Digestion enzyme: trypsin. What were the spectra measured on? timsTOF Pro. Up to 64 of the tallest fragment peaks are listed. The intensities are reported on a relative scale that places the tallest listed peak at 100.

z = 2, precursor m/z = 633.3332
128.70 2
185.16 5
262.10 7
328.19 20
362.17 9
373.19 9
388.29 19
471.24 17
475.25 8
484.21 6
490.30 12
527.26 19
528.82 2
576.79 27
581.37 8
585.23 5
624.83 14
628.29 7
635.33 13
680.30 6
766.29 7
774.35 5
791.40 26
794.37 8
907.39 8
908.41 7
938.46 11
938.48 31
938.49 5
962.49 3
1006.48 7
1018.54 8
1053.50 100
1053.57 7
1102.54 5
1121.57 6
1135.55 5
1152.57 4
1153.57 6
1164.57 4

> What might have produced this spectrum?
IVDFC(cam)QDKIK - 99%

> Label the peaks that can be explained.
y8 = 1053.50, y7 = 938.48, y9^2 = 576.79, y6 = 791.40, b3 = 328.19, y8^2 = 527.26, y3 = 388.29, precursor-NH3^2 = 624.83, int. VDF = 362.17, b4 = 475.25, b8 = 1006.48, y9+i = 1153.57, a2 = 185.16, y9-NH3 = 1135.55, b9-NH3 = 1102.54, y9 = 1152.57

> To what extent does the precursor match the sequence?
theoretical_mz=633.3316; error=+2.6 ppm.

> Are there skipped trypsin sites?
missed=1; after K8.